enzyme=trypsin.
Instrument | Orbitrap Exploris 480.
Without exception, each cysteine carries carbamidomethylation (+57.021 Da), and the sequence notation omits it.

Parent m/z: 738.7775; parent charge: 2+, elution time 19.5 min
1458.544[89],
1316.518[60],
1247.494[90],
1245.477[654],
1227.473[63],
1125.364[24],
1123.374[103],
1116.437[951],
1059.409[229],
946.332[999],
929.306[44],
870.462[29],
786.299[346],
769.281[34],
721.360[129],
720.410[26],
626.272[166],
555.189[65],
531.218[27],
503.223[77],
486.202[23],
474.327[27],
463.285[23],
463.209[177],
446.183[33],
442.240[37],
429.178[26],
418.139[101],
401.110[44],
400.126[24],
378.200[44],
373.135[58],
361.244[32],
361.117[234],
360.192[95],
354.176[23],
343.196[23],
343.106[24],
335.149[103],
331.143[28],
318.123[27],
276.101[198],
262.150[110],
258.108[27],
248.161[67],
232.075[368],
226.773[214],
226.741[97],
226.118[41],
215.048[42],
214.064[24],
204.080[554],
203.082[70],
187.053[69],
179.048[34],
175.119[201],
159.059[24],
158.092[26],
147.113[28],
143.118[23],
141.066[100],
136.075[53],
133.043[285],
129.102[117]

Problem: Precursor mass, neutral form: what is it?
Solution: A neutral mass of 1475.540 Da follows from (m/z − 1.00728) × 2.

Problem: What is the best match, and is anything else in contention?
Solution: CAEGLCCYQCR (confident)

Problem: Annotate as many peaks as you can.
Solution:
ion	m/z
y1	175.119
y2	335.149
y3	463.209
y4	626.272
y5	786.299
y6	946.332
y7	1059.409
y8	1116.437
y9	1245.477
y10	1316.518
b2	232.075
b3	361.117
b4	418.139
b5	531.218
y1-NH3	158.092
y2-NH3	318.123
y3-NH3	446.183
y5-NH3	769.281
y6-NH3	929.306
y9-H2O	1227.473
b2-H2O	214.064
b3-H2O	343.106
b4-H2O	400.126
a1	133.043
a2	204.080
internal AEG	258.108
internal GLC	331.143
imm(Y)	136.075

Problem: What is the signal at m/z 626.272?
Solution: The signal at m/z 626.272 corresponds to y4, namely the last 4 residues (YQCR), charge 1+.